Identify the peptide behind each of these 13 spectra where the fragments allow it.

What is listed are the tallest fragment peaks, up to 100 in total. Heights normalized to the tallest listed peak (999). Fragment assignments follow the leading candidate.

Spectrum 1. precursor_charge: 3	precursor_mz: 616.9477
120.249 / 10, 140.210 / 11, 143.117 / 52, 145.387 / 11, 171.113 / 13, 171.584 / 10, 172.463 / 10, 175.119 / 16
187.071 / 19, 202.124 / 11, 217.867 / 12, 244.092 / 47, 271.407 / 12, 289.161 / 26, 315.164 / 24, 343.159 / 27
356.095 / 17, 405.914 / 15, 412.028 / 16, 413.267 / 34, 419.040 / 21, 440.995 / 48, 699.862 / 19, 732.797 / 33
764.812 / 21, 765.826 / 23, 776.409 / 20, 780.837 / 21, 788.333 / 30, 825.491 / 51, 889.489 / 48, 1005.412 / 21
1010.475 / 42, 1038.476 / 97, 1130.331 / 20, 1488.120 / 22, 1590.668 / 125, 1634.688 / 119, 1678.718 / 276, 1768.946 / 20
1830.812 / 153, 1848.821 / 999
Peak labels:
y1: 175.12
y2: 289.16
y12^2: 732.80
y14: 1678.72
b2: 171.11
b10: 1038.48
a2: 143.12
a10: 1010.48
precursor: 1848.82
Best hit: GITINTATVEYETENR plus a calcium ion in place of two protons (+37.947 Da), site not determined
Assignment confidence: very low

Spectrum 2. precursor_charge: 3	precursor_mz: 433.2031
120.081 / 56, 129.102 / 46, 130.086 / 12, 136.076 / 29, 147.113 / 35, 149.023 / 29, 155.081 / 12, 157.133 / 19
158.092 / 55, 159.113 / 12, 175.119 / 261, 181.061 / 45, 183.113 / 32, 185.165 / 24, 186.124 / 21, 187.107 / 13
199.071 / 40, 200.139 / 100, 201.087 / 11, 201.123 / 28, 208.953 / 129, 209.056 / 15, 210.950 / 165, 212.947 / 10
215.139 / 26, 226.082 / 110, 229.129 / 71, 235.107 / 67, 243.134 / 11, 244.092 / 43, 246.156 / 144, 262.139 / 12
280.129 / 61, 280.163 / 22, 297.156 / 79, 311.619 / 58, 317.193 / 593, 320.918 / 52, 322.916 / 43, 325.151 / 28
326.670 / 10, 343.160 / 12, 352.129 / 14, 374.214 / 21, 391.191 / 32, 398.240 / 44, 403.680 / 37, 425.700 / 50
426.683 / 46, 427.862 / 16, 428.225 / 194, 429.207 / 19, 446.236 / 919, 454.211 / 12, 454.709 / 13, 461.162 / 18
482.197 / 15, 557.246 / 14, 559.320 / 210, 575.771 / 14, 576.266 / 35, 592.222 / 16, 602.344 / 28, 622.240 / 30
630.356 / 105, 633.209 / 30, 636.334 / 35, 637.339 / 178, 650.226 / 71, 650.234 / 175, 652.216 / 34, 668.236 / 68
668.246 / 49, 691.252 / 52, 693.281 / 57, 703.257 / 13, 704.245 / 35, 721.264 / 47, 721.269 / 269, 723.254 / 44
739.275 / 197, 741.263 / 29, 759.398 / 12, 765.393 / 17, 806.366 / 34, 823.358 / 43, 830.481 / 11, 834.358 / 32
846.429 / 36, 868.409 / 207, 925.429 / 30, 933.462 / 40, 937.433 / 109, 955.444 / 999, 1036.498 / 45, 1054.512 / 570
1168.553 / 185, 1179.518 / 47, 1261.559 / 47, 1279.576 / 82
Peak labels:
y1: 175.12
y2: 246.16
y3: 317.19
y4: 446.24
y5: 559.32
y5^2: 280.16
y6: 630.36
y7^2: 391.19
y8: 868.41
y9: 955.44
y10: 1054.51
y11: 1168.55
b2: 244.09
b3: 343.16
b6: 668.25
y1-NH3: 158.09
y2-NH3: 229.13
y4-H2O: 428.23
y4-NH3: 429.21
y8-H2O^2: 425.70
y9-H2O: 937.43
y10-H2O: 1036.50
y11-H2O^2: 575.77
y11-NH3^2: 576.27
b2-H2O: 226.08
b3-H2O: 325.15
b6-H2O: 650.23
b7-H2O: 721.27
b8-H2O: 834.36
VS-CO internal: 159.11
VS internal: 187.11
EA internal: 201.09
LE-CO internal: 215.14
LE internal: 243.13
Best hit: ENVSSEALEAAR with a sodium ion in place of a proton (+21.982 Da); the site is not settled
Assignment confidence: fairly high

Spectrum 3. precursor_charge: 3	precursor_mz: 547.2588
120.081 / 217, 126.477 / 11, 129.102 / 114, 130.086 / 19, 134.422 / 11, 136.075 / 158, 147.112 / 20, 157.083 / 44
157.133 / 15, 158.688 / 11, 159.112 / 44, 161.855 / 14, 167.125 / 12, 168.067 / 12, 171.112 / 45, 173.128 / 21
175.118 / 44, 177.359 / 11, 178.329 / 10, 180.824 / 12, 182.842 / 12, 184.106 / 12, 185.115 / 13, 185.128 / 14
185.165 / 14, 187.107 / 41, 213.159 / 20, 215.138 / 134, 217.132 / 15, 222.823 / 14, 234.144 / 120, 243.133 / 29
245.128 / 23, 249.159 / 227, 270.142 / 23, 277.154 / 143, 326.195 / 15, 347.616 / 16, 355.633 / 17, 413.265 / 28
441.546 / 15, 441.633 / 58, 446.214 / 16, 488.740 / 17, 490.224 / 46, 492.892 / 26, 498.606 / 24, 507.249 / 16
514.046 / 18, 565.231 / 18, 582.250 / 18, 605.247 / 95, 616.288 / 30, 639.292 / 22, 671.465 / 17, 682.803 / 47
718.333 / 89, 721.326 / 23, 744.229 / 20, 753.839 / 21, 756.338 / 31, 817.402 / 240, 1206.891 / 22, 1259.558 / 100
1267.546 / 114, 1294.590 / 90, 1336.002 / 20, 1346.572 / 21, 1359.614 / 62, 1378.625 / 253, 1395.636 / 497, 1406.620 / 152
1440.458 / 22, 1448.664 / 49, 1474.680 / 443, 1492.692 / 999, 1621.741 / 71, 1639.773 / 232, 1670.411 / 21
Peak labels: none made
Best hit: unidentified

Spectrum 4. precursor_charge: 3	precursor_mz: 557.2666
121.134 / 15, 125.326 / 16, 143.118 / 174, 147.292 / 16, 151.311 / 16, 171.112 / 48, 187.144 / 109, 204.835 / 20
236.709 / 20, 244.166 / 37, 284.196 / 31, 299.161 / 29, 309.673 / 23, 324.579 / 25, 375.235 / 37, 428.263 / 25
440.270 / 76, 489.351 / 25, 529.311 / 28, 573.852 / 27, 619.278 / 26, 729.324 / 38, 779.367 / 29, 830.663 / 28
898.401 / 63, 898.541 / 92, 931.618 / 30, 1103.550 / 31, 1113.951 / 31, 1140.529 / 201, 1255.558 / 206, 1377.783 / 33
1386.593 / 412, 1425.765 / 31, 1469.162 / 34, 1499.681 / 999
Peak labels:
y3: 375.24
y8: 898.40
y10: 1140.53
y11: 1255.56
y12: 1386.59
y13: 1499.68
b2: 171.11
b3: 284.20
y11-H2O^2: 619.28
a2: 143.12
Best hit: AVLMDLEPGTMDSIR with a sodium ion in place of a proton (+21.982 Da) (unlocalised)
Assignment confidence: very low
Other contenders: AVLMDLEPGTMDSLR with a sodium ion in place of a proton (+21.982 Da) (unlocalised), very low
The I/L forms fit the peaks equally well.

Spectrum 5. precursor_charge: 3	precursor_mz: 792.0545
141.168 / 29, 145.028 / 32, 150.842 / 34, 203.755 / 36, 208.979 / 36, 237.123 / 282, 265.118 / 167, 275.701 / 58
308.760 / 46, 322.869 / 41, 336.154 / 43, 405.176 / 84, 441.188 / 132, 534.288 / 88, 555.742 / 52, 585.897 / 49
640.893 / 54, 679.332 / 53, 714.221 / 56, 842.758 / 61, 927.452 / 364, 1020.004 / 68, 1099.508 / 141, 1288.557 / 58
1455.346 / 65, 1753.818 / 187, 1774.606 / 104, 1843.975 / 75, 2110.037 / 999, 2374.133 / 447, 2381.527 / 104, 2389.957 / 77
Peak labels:
y20: 1753.82
y23^2: 1020.00
y24: 2110.04
b2: 265.12
b3: 336.15
b4-H2O: 405.18
a2: 237.12
precursor: 2374.13
Best hit: TYASVVAAAAAAAADKEDGGAVSSAK, carrying a sodium ion in place of a proton (+21.982 Da) at an undetermined site
Assignment confidence: low

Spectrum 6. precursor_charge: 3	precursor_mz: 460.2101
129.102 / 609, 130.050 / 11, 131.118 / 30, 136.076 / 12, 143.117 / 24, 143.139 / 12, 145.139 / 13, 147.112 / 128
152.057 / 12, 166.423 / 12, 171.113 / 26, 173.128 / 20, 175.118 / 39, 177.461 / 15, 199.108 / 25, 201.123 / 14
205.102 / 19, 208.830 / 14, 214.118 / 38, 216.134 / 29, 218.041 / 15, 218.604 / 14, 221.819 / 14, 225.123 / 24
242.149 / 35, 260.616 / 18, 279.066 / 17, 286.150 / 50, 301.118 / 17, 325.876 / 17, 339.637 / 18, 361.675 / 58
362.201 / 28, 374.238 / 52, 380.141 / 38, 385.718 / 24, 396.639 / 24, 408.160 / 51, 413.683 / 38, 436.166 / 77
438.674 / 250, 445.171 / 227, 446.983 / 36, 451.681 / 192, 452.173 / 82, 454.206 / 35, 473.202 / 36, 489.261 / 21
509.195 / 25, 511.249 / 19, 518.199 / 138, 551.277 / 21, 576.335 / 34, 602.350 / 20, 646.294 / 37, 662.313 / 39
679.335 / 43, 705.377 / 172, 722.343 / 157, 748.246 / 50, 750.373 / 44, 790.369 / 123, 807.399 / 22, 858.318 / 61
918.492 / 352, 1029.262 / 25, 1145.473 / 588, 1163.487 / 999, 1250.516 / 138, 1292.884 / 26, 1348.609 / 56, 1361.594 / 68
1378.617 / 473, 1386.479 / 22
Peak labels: none made
Best hit: no peptide assigned

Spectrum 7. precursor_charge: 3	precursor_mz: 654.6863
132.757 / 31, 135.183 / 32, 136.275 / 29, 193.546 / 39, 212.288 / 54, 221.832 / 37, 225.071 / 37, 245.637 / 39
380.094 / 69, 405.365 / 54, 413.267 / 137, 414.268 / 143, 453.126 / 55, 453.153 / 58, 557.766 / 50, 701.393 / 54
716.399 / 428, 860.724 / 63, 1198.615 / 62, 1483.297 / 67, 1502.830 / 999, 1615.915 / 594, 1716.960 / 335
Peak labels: none made
Best hit: no peptide assigned

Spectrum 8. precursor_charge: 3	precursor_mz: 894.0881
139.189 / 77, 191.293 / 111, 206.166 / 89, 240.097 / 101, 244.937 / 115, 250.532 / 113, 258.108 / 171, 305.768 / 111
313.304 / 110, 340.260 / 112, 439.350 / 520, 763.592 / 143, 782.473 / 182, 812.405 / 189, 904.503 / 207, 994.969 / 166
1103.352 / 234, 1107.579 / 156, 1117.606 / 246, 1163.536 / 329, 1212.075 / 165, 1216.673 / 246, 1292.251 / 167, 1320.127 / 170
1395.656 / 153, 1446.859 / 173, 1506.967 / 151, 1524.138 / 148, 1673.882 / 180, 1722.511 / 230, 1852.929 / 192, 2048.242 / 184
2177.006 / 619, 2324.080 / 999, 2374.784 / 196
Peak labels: none made
Best hit: unassigned

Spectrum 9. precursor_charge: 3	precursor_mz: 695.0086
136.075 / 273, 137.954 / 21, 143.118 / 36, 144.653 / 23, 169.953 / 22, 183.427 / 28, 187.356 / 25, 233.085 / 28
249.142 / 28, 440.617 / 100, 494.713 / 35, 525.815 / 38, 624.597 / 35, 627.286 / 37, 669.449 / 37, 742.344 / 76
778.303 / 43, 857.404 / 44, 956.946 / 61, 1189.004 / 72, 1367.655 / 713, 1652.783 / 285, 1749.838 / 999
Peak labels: none made
Best hit: no confident match

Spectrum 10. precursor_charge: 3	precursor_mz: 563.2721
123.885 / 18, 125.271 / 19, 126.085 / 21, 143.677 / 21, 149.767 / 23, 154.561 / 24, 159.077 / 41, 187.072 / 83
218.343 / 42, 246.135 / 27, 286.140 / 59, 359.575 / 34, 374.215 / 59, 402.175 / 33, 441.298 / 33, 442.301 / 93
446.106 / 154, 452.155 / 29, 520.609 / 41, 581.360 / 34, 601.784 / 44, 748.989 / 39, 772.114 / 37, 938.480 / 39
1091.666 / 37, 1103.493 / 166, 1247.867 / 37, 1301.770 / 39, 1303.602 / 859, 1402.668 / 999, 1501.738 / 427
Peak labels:
y3: 374.22
y9: 1103.49
y10^2: 601.78
y11: 1303.60
y12: 1402.67
y13: 1501.74
b2: 187.07
b3: 286.14
a2: 159.08
Best hit: DAVVTVPAYFNDAQR, carrying a sodium ion in place of a proton (+21.982 Da) at an undetermined site
Assignment confidence: low

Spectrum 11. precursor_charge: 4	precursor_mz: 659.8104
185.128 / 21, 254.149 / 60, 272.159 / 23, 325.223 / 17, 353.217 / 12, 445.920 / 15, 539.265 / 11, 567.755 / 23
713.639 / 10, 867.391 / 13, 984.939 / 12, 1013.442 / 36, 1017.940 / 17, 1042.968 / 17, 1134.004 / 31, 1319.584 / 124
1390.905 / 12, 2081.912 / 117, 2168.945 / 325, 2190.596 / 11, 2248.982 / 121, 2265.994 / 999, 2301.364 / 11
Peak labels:
y27: 2081.91
y28: 2168.95
y29: 2265.99
b2: 185.13
b3: 272.16
y29-NH3: 2248.98
b3-H2O: 254.15
b4-H2O: 353.22
Best hit: LASVPSGGGGGVAVASATSGGGGGGGAPAAESK and a calcium ion in place of two protons (+37.947 Da), position not fixed by the fragments
Assignment confidence: low

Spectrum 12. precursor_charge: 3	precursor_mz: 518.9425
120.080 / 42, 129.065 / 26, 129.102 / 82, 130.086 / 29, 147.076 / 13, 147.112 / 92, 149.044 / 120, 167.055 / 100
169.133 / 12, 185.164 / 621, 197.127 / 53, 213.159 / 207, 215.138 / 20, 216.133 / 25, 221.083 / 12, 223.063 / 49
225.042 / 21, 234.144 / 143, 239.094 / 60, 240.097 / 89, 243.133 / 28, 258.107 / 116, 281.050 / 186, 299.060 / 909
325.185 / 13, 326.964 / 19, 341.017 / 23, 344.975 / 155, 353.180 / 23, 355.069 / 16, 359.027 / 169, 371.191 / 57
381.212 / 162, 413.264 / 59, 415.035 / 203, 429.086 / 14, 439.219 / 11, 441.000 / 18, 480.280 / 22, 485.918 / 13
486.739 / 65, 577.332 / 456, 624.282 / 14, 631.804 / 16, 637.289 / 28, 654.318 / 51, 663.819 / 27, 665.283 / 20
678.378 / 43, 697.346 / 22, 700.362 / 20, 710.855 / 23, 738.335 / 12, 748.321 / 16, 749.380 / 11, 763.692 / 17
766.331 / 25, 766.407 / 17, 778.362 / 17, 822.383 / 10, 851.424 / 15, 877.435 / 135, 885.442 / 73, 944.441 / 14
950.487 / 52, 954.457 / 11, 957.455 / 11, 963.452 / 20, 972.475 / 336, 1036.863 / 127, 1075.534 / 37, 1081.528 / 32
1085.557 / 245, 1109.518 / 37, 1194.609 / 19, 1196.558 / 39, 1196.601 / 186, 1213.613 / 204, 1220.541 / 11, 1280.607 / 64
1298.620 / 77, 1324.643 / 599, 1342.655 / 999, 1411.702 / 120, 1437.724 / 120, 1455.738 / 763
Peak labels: none made
Best hit: unassigned

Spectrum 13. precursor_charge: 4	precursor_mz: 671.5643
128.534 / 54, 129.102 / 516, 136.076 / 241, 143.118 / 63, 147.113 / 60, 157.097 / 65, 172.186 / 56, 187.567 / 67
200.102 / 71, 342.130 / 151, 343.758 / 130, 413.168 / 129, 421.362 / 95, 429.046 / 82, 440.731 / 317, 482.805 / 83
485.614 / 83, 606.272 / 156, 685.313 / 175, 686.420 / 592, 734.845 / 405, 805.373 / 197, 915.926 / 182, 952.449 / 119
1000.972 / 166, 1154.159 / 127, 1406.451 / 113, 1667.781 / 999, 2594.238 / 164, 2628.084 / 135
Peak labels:
y1: 147.11
y6: 606.27
y14^2: 685.31
y15^2: 734.85
y18: 1667.78
y19^2: 915.93
y21^2: 1000.97
b2: 157.10
a2: 129.10
GAA internal: 200.10
PDE internal: 342.13
PDEA internal: 413.17
imm(Y): 136.08
Best hit: GVNPDEAVAYGAAVQGGILSGEGGDETK with a sodium ion in place of a proton (+21.982 Da); the site is not settled
Assignment confidence: low

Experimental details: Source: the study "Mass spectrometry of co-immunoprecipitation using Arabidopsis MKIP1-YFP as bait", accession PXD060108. The origin of the sample is Arabidopsis thaliana. Enzyme used for proteolysis: trypsin. For these measurements the instrument was Q Exactive. Peaks come from MaxQuant's processed lists, in which most multiply charged fragments are given as 1+.